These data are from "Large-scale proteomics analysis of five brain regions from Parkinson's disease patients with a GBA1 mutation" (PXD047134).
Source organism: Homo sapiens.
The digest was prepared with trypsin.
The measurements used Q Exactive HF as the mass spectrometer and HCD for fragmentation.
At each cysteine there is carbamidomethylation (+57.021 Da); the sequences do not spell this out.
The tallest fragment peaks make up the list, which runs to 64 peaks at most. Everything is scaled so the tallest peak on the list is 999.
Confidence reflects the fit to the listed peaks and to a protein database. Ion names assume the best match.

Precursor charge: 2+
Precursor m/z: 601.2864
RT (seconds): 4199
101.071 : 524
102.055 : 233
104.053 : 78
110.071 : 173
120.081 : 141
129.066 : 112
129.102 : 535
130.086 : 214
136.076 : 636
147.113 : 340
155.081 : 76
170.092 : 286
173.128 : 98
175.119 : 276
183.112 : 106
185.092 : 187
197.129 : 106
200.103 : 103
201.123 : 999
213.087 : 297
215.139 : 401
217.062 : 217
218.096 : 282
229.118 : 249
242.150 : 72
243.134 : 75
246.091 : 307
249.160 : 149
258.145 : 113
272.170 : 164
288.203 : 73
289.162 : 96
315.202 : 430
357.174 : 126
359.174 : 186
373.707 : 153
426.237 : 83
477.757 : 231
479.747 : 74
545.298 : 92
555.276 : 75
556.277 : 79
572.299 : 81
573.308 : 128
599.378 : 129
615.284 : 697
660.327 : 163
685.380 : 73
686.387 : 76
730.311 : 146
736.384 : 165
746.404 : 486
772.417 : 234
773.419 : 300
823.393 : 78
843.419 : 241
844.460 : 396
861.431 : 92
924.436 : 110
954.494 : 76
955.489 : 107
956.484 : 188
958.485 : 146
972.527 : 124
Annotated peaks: y1 = 175.119; y2 = 289.162; y5 = 615.284; y6 = 730.311; y8 = 956.484; b2 = 246.091; b3 = 359.174; a2 = 218.096; immonium M = 104.053
Assignment: NMIIDPNDNR
Match probability: 99%
Next best: none in contention
Theoretical neutral mass: 1200.5557 Da
Share of listed intensity explained: 17%
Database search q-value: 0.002
Source protein: A-kinase anchor protein SPHKAP (SPHKAP, Q2M3C7)
Residues: 687-696
Species: Homo sapiens
Order not fixed by the main ion series: N1-M2, P6-D8